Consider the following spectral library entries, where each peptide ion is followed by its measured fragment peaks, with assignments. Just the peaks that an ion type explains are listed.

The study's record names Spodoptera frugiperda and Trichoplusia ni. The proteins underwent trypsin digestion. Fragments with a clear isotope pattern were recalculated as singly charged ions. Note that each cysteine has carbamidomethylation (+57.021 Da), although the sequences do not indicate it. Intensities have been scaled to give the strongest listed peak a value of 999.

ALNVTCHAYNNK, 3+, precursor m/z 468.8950
110.072	588	Imm-H
129.102	999	y1-H2O
130.087	232	y1-NH3
136.076	459	Imm-Y
147.113	280	y1
157.134	883	a2
185.129	197	b2
261.156	80	y2
538.262	104	y4
609.301	135	y5
746.359	160	y6
1007.436	224	y8
Chance of being right: 99%

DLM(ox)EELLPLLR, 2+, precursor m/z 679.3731
175.119	346	y1
183.149	56	int. LP-CO
201.123	376	a2
211.144	84	int. LP
229.118	168	b2
249.090	70	int. M(ox)E-CO
271.176	48	y2-NH3
277.085	271	int. M(ox)E
288.203	62	y2
312.155	103	b3-CH4SO
324.227	58	int. LLP
354.166	33	int. EEL-H2O
358.141	42	b3-H2O
372.177	38	int. EEL
376.154	216	b3
406.128	159	int. M(ox)EE
481.313	197	y4-NH3
498.340	999	y4
505.196	57	b4
519.213	52	int. LM(ox)EE
570.242	53	b5-CH4SO
611.423	454	y5
634.238	54	b5
724.507	560	y6
835.534	64	y7-H2O
853.550	446	y7
964.579	113	y8-H2O
982.592	665	y8
1065.629	161	y9-CH4SO
Chance of being right: 99%

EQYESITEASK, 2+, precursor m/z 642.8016
129.102	143	y1-H2O
136.076	999	Imm-Y
147.113	133	y1
231.098	80	int. TE
234.146	210	y2
240.098	477	b2-H2O
241.082	98	b2-NH3
258.109	213	b2
265.118	128	int. YE-CO
293.113	201	int. YE
302.135	78	int. TEA
305.182	263	y3
403.160	149	b3-H2O
434.227	153	y4
535.273	340	y5
648.356	115	y6
735.388	377	y7
846.420	88	y8-H2O
864.431	200	y8
1027.494	218	y9
Chance of being right: 99%

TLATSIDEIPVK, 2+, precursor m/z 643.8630
129.102	132	y1-H2O
130.086	82	y1-NH3
147.113	237	y1
173.129	192	int. SI-CO
183.113	146	int. SI-H2O
187.144	999	a2
197.129	116	b2-H2O
201.123	150	int. SI
215.139	529	b2
243.134	103	int. EI
286.176	79	b3
343.234	533	y3
456.318	68	y4
700.390	71	y6
900.503	72	y8
1001.551	70	y9
1072.589	107	y10
Chance of being right: 99%